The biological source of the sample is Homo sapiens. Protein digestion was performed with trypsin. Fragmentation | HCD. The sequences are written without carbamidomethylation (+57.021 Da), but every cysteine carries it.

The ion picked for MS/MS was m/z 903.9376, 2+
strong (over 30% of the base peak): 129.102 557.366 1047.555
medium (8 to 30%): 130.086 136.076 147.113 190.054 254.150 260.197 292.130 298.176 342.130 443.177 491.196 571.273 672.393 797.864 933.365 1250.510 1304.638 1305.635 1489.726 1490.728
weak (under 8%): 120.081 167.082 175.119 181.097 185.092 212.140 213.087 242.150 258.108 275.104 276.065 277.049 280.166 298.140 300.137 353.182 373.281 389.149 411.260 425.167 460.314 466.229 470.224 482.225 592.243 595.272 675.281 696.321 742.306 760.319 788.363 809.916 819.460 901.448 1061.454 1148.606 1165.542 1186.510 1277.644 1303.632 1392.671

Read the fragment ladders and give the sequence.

For precursor m/z 903.9376 and charge 2+: neutral mass 1805.861 Da.

The y ladder begins at 19.018 (water plus a proton) and is read from the C-terminus:
y1 147.113: +128.095 = K
y2 260.197: +113.084 = L/I
y3 373.281: +113.084 = L/I
y4 460.314: +87.033 = S
y5 557.366: +97.052 = P
y6 672.393: +115.027 = D
y7 819.460: +147.067 = F
y9 1047.555: +228.095 = a mass that would fit D + L/I, or E + V, or M + P, or N + N
y10 1148.606: +101.051 = T
y11 1277.644: +129.038 = E
y12 1392.671: +115.027 = D
y13 1489.726: +97.055 = P
What remains between the final y ion and the whole peptide (MH+)? 317.14 = residues not identified by this step

The b series goes from the N-terminus, and its starting value is a proton (1.007):
b1 190.054: +189.047 = M(+15.99) with the terminal +42.01
b ion 760.319: +570.265 = residues not identified by this step
b ion 1250.510: +490.191 = residues not identified by this step

b 190.054 plus y 1489.726 differs from the neutral mass plus two protons by 128.10 = K

Result: [Acetyl]-M[Oxidation]KPDET{228.095}FDPSLLK, incomplete where a mass is shown. L = Leu or Ile.

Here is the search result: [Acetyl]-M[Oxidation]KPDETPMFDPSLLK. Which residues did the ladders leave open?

228.095 = PM (calculated 228.093)
Peptide mass: 1805.858 Da (calculated).

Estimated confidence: 99%
Annotation: 147.113 -> y1, 260.197 -> y2, 373.281 -> y3, 460.314 -> y4, 557.366 -> y5, 672.393 -> y6, 819.460 -> y7, 1047.555 -> y9, 1148.606 -> y10, 1277.644 -> y11, 1392.671 -> y12, 1489.726 -> y13, 190.054 -> b1, 760.319 -> b6, 1250.510 -> b10, 129.102 -> y1-H2O, 130.086 -> y1-NH3, 254.150 -> b2-CH4SO, 300.137 -> b2-H2O, 466.229 -> b4-CH4SO, 595.272 -> b5-CH4SO, 696.321 -> b6-CH4SO, 742.306 -> b6-H2O, 1186.510 -> b10-CH4SO, 280.166 -> internal-PSL-H2O, 298.176 -> internal-PSL, 342.130 -> internal-PDE, 411.260 -> internal-PSLL, 443.177 -> internal-PDET, 470.224 -> internal-KPDE, 491.196 -> internal-PMFD, 675.281 -> internal-PMFDPS, 120.081 -> immonium F, 1490.728 -> y13 M+1